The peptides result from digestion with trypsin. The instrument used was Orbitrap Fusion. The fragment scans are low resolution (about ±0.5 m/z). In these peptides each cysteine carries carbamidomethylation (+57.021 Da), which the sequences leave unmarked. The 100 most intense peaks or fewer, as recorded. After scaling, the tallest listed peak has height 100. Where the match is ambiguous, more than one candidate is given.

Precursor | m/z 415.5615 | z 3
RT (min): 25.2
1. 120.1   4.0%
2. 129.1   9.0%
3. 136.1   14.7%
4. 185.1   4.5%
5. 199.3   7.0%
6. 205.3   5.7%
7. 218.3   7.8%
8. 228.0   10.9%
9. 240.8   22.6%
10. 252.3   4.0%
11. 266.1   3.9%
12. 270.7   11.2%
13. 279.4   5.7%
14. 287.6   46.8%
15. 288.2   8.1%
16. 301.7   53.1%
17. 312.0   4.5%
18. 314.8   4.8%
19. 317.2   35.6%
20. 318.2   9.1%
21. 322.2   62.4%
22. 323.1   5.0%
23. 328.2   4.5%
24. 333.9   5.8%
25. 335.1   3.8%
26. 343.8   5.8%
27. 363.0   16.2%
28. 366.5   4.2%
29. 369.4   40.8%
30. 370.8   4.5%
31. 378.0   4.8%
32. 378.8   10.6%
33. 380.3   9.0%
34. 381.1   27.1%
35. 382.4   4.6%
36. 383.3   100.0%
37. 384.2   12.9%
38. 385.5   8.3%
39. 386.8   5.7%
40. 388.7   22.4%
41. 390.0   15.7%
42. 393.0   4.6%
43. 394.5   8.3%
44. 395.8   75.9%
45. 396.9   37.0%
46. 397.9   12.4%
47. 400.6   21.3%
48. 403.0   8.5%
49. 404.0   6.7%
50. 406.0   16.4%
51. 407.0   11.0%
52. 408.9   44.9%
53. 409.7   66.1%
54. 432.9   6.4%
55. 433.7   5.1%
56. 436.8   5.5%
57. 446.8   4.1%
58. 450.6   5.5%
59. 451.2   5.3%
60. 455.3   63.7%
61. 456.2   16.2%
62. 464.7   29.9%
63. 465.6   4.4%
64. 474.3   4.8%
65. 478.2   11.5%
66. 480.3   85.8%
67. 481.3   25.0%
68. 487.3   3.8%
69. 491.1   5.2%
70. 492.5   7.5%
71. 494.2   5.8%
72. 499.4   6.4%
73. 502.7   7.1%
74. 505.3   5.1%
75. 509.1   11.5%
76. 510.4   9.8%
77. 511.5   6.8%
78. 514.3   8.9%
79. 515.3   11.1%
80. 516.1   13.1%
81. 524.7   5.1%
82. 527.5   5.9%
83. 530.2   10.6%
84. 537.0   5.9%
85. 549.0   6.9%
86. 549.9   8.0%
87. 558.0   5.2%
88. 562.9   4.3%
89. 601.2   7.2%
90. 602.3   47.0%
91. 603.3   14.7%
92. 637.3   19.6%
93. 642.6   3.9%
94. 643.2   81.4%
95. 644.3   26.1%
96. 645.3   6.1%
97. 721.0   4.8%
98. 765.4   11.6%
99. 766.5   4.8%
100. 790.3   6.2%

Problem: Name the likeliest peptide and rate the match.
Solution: KPTGAFYYVAK
Confidence: near certain

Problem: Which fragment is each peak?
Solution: 383.3 -> b7++, 480.3 -> y4, 643.2 -> y5, 395.8 -> y6++, 409.7 -> p-H2O+++, 455.3 -> b5, 322.2 -> y5++, 301.7 -> b6++, 602.3 -> b6, 317.2 -> y3, 464.7 -> b8++, 644.3 -> y5 iso1, 481.3 -> y4 iso1, 240.8 -> y4++, 456.2 -> b5 iso1, 136.1 -> Imm-Y, 603.3 -> b6 iso1, 765.4 -> b7, 510.4 -> y9++, 129.1 -> y1-H2O, 514.3 -> b9++, 549.9 -> b10++ or y10-H2O++, 790.3 -> y6, 766.5 -> b7 iso1, 120.1 -> Imm-F

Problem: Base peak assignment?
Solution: The ion observed at m/z 383.3 is b7++. It represents the first 7 residues (KPTGAFY), charge 2+.

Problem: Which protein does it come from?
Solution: Aminotransferase (PTZ04_19405, A0ABT5UWU0), residues 315 to 325 (not unique: other genes encoding it, 2).